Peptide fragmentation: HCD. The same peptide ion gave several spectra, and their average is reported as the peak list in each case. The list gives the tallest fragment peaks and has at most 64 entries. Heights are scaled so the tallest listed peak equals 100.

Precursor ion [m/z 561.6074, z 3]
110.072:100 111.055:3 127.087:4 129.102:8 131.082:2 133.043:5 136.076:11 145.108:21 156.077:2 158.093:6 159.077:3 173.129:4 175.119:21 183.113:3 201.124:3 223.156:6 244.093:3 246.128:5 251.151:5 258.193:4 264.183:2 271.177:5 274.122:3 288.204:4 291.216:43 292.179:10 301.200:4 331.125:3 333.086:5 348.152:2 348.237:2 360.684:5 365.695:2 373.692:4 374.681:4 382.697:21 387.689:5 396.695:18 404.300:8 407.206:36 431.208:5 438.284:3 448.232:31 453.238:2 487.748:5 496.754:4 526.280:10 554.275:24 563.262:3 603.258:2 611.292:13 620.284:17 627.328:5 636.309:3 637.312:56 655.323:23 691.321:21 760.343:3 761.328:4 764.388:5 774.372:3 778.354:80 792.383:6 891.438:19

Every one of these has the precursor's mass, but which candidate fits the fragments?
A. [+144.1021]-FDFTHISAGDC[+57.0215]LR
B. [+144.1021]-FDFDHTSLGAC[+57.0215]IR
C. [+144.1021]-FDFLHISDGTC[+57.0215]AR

[+144.1021]-FDFTHISAGDC[+57.0215]LR, labeled A.

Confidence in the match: 0.99
Peak labels:
immonium H: 110.072
y_7: 778.354
b_4-H2O: 637.312
b_2: 407.206
y_3: 448.232
b_3: 554.275
b_4: 655.323
whole tag: 145.108
y_1: 175.119
y_6: 691.321
y_8: 891.438
b_5^2+: 396.695
y_5: 620.284
a_3: 526.280
b_1: 292.179
b_5: 792.383
internal HI-CO: 223.156
y_1-NH3: 158.093
b_5-H2O^2+: 387.689
internal C[+57.0215]L-CO: 246.128
internal GDC[+57.0215]: 333.086
a_5: 764.388
b_7-H2O^2+: 487.748
immonium C(cam): 133.043
y_3-NH3: 431.208
internal HI: 251.151
y_2-NH3: 271.177
a_4: 627.328
b_7^2+: 496.754
y_7-NH3: 761.328
y_2: 288.204
internal IS-CO: 173.129
b_5-H2O: 774.372
internal IS: 201.124
internal SAGD: 331.125
internal SA: 159.077
internal IS-H2O: 183.113
y_7-H2O: 760.343
y_4: 563.262
internal C[+57.0215]L: 274.122
internal AGD: 244.093
a_1: 264.183
y_5-NH3: 603.258
b_6^2+: 453.238
internal SA-CO: 131.082